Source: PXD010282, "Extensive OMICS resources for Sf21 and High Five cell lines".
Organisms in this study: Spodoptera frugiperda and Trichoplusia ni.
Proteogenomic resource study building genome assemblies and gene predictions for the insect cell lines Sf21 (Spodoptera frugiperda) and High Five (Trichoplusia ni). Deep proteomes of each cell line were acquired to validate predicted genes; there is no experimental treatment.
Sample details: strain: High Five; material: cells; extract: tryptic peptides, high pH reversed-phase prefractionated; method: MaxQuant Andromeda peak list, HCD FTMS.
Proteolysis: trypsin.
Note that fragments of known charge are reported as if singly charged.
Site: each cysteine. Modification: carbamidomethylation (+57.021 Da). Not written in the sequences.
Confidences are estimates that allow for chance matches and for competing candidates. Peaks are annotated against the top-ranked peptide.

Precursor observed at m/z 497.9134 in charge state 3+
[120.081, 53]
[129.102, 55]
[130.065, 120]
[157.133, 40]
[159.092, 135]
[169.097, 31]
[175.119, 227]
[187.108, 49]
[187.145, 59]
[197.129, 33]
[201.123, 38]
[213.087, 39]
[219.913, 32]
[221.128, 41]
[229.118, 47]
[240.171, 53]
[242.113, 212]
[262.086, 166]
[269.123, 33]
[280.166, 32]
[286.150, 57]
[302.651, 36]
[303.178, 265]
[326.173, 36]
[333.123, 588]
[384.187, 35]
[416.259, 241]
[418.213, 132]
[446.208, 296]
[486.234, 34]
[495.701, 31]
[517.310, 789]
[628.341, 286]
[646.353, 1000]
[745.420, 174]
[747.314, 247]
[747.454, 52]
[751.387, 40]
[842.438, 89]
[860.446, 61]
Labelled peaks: y5 at 646.353 | y4 at 517.310 | b3 at 333.123 | b4 at 446.208 | y5-H2O at 628.341 | y2 at 303.178 | b6 at 747.314 | y3 at 416.259 | y1 at 175.119 | y6 at 745.420 | b2 at 262.086 | imm. W at 159.092 | a4 at 418.213 | y7-H2O at 842.438 | y7 at 860.446 | y2-NH3 at 286.150 | VE internal at 229.118 | VE-CO internal at 201.123 | AIWD internal at 486.234
Putative IDs:
#1 TCAIWDVETLQR - 0.99
PTMs: only the fixed ones
Calculated monoisotopic mass: 1490.7188 Da
Mass error: -0.3 ppm
Intensity explained: 81%
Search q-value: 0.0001
Species: Trichoplusia ni
Precursor neutral mass: 1490.718 Da